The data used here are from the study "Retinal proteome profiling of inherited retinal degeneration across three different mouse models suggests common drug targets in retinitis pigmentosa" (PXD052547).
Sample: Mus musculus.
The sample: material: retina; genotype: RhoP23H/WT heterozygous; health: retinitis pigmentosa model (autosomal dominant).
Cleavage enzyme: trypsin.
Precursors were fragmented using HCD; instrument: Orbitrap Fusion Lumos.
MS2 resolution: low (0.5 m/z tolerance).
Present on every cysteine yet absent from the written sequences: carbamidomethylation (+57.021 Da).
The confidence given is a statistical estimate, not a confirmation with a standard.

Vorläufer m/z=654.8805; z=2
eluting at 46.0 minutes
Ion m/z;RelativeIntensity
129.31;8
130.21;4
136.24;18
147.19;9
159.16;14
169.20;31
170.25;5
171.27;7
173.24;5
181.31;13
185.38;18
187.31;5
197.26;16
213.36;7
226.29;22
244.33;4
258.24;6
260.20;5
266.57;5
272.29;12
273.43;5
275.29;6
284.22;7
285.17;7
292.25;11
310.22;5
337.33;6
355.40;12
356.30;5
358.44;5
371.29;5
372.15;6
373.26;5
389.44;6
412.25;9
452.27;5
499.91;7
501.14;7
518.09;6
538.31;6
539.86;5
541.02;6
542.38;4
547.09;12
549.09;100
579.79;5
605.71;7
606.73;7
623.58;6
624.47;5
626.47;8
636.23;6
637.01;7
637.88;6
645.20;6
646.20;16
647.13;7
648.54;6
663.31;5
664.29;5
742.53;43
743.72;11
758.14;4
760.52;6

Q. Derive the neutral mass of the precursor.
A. 1307.746 Da; that is (m/z − 1.00728) times 2.

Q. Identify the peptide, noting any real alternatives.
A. VIPVSAPPVSSQK
Assignment confidence: firm

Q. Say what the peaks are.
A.
- 147.19: y1
- 185.38: a2
- 275.29: y2
- 292.25: b3-H2O
- 310.22: b3
- 549.09: y11++
- 664.29: b7
- 742.53: y7
- 743.72: y7 13C

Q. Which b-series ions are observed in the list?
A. b3 and b7.